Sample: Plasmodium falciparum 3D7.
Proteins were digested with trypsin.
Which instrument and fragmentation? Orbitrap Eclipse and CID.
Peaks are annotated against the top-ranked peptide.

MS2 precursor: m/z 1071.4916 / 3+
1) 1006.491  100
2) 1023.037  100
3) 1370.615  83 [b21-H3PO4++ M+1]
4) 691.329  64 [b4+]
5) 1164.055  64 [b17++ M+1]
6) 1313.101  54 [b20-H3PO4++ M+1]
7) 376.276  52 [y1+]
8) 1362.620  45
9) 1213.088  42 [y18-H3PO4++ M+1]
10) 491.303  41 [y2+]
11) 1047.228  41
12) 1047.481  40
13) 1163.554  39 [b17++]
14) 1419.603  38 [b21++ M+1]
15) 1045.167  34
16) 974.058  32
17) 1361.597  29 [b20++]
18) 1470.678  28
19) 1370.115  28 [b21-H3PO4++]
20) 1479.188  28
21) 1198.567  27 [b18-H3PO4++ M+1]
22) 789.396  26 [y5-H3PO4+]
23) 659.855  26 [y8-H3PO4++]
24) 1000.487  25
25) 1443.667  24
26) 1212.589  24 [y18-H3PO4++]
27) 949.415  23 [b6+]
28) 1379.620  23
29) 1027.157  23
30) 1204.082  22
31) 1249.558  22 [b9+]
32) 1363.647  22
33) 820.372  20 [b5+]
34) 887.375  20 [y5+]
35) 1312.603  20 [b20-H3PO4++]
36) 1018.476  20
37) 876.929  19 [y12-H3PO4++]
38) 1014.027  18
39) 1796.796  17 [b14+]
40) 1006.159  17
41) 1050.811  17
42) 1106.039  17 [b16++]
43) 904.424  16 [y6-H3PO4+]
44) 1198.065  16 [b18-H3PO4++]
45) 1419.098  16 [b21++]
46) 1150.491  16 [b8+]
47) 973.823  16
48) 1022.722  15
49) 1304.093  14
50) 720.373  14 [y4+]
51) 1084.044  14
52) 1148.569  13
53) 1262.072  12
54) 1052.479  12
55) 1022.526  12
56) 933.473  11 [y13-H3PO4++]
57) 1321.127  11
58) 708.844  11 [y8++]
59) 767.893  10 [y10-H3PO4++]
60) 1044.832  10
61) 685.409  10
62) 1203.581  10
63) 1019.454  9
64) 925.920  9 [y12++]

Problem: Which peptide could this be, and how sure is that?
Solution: [TMT6plex]-NMTDEESNVISMSEGK[TMT6plex]DS[Phospho]NDDK[TMT6plex]
Match confidence: confident
Not ruled out: none in contention

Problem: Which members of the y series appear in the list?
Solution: y1, y2, y4, y5, y8 and y12.

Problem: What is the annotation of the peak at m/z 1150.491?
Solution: Assignment for m/z 1150.491: b8+, i.e. the first 8 residues (NMTDEESN), charge 1+.

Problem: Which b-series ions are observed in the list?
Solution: b4, b5, b6, b8, b9, b14, b16, b17, b20 and b21.